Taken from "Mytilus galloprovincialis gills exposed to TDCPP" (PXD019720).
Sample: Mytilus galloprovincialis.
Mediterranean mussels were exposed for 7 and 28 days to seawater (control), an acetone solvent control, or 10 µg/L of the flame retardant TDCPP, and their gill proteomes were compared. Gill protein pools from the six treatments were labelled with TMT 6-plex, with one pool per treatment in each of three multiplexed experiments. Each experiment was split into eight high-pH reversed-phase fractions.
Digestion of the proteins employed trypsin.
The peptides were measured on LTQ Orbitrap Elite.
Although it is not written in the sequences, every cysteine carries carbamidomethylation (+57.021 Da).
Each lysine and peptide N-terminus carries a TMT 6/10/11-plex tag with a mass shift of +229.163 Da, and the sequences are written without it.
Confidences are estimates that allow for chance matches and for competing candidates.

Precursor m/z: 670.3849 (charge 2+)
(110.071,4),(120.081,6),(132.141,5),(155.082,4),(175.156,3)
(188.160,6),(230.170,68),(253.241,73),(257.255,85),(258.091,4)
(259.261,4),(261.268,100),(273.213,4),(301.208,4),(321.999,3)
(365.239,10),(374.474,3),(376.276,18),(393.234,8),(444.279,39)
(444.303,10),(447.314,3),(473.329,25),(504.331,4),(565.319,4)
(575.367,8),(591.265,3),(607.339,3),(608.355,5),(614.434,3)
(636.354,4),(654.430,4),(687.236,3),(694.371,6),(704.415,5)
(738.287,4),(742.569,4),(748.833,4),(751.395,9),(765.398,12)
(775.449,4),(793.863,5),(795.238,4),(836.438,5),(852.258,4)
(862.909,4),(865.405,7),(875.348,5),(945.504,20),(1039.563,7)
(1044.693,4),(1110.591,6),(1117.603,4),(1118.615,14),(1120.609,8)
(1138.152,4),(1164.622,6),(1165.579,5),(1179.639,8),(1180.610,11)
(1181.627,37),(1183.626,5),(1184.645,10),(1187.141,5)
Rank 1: ATYAEAQK
Probability: 0.90
Elemental formula: C54[13C]8H100N12[15N]2O18 | Theoretical neutral mass: 1338.7549 Da | Intensity explained: 19% | Backbone bonds with an ion: 6 of 7 | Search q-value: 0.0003
Ions assigned:
(110.071,4) none,(120.081,6) none,(132.141,5) none,(155.082,4) none,(175.156,3) none
(188.160,6) none,(230.170,68) tag ion,(253.241,73) none,(257.255,85) none,(258.091,4) none
(259.261,4) none,(261.268,100) none,(273.213,4) a1,(301.208,4) b1,(321.999,3) none
(365.239,10) none,(374.474,3) none,(376.276,18) y1,(393.234,8) none,(444.279,39) none
(444.303,10) none,(447.314,3) none,(473.329,25) none,(504.331,4) y2,(565.319,4) b3
(575.367,8) y3,(591.265,3) none,(607.339,3) none,(608.355,5) none,(614.434,3) none
(636.354,4) b4,(654.430,4) none,(687.236,3) none,(694.371,6) none,(704.415,5) y4
(738.287,4) none,(742.569,4) none,(748.833,4) none,(751.395,9) none,(765.398,12) b5
(775.449,4) y5,(793.863,5) none,(795.238,4) none,(836.438,5) b6,(852.258,4) none
(862.909,4) none,(865.405,7) none,(875.348,5) none,(945.504,20) none,(1039.563,7) y7
(1044.693,4) none,(1110.591,6) none,(1117.603,4) none,(1118.615,14) none,(1120.609,8) none
(1138.152,4) none,(1164.622,6) none,(1165.579,5) none,(1179.639,8) none,(1180.610,11) none
(1181.627,37) none,(1183.626,5) none,(1184.645,10) none,(1187.141,5) none